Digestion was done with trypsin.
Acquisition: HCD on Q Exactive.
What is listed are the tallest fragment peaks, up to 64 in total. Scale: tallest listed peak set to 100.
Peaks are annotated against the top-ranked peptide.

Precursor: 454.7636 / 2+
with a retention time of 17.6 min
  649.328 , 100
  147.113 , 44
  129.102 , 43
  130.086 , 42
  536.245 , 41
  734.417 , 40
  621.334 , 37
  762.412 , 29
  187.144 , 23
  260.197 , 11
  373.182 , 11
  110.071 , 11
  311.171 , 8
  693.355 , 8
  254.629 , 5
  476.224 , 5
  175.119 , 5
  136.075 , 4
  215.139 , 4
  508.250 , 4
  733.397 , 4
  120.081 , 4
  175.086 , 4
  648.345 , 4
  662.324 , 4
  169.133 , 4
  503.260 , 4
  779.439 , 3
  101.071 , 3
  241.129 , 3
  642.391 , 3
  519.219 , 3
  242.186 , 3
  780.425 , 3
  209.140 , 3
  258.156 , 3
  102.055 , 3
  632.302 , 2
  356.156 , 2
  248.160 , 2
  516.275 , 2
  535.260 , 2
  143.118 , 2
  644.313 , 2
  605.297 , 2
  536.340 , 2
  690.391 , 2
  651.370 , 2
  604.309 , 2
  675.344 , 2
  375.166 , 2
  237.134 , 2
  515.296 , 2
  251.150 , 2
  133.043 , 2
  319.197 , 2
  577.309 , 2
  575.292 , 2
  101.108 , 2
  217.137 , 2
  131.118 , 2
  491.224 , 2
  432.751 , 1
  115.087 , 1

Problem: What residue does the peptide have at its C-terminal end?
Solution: The residue is lysine (K).

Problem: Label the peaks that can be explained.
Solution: 649.328 [b5], 147.113 [y1], 129.102 [y1-18], 130.086 [y1-17], 536.245 [b4], 734.417 [a6], 621.334 [a5], 762.412 [b6], 260.197 [y2], 373.182 [b3], 136.075 [imm Y], 508.250 [a4], 241.129 [b2-17], 519.219 [b4-17], 242.186 [y2-18], 258.156 [b2], 632.302 [b5-17], 356.156 [b3-17], 536.340 [y4], 651.370 [y5], 101.108 [imm K]

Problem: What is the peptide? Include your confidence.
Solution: TRDYLIK (99%)